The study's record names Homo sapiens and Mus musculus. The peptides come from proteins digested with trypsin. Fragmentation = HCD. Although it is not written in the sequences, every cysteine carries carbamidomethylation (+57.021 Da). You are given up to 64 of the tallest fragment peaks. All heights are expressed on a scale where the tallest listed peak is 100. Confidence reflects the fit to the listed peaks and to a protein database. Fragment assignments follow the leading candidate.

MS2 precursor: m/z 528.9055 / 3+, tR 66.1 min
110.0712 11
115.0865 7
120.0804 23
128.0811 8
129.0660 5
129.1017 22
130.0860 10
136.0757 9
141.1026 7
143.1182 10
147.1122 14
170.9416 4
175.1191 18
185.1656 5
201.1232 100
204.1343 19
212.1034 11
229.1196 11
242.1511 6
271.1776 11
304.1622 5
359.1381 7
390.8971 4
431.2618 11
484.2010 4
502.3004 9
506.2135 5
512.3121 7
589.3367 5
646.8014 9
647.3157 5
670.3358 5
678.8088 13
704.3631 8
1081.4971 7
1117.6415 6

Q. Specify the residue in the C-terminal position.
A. K, that is, lysine.

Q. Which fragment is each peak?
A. 147.11: y1 +K | 204.13: y2 +G | 431.26: y5 +GGL | 502.30: y6 +A | 589.34: y7 +S | 704.36: y8 +D | 678.81: y13(2+) | 229.12: b2 +DI | 129.10: y1-18 | 130.09: y1-17 | 1081.50: y11-64 | 646.80: y13-64(2+) | 201.12: a2 | 129.07: AG internal | 212.10: PN internal | 359.14: PNM[+15.9949] internal | 120.08: immonium F

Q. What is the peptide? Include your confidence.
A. DIPNM[+15.9949]FM[+15.9949]DSAGGLGK (confidence 0.99)

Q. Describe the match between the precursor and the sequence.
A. From the calculated m/z, 528.9059, an error of -0.8 ppm follows.